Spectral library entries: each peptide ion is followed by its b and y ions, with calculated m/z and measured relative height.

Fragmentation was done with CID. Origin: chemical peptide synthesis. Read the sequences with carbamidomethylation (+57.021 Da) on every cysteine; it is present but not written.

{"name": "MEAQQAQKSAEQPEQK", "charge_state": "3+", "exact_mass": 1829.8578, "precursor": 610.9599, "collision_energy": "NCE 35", "peaks": [[202.611, 10, "y3 2+"], [251.137, 10, "y4 2+"], [261.090, 230, "b2"], [275.171, 50, "y2"], [332.127, 90, "b3"], [379.688, 30, "y6 2+"], [404.214, 10, "y3"], [415.206, 20, "y7 2+"], [458.722, 40, "y8 2+"], [460.186, 60, "b4"], [501.267, 650, "y4"], [522.770, 150, "y9 2+"], [537.256, 130, "b10 2+"], [586.799, 130, "y10 2+"], [588.245, 120, "b5"], [601.777, 180, "b11 2+"], [622.318, 200, "y11 2+"], [629.325, 150, "y5"], [659.282, 60, "b6"], [665.806, 400, "b12 2+"], [686.347, 230, "y12 2+"], [714.333, 30, "b13 2+"], [750.376, 260, "y13 2+"], [758.368, 420, "y6"], [778.854, 70, "b14 2+"], [785.895, 1000, "y14 2+"], [829.405, 130, "y7"], [842.883, 120, "b15 2+"], [850.416, 640, "y15 2+"], [915.435, 20, "b8"], [916.437, 120, "y8"], [1002.467, 20, "b9"], [1073.504, 40, "b10"], [1202.547, 20, "b11"], [1330.606, 20, "b12"]]}

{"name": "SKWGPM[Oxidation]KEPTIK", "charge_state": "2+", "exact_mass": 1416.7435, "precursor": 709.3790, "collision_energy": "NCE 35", "peaks": [[216.134, 59, "b2"], [260.197, 78, "y2"], [358.221, 98, "y6 2+"], [361.245, 20, "y3"], [402.214, 137, "b3"], [416.213, 20, "b7 2+"], [431.739, 39, "y7 2+"], [458.297, 490, "y4"], [459.235, 255, "b4"], [480.265, 98, "y8 2+"], [508.776, 78, "y9 2+"], [556.288, 177, "b5"], [579.784, 177, "b10 2+"], [587.340, 196, "y5"], [601.816, 1000, "y10 2+"], [636.326, 431, "b11 2+"], [665.863, 274, "y11 2+"], [715.435, 20, "y6"], [831.418, 118, "b7"], [862.470, 39, "y7"], [959.523, 177, "y8"], [960.461, 314, "b8"], [1016.544, 373, "y9"], [1057.514, 59, "b9"], [1158.561, 98, "b10"], [1202.624, 98, "y10"], [1271.645, 177, "b11"]]}

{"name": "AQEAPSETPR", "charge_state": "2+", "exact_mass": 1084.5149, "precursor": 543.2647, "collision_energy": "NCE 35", "peaks": [[200.103, 270, "b2"], [272.172, 60, "y2"], [329.146, 190, "b3"], [343.677, 20, "y6 2+"], [373.219, 90, "y3"], [400.183, 400, "b4"], [443.717, 10, "y8 2+"], [497.235, 20, "b5"], [502.262, 20, "y4"], [507.746, 40, "y9 2+"], [589.294, 20, "y5"], [686.347, 1000, "y6"], [713.310, 70, "b7"], [757.384, 390, "y7"], [814.358, 50, "b8"], [886.427, 590, "y8"]]}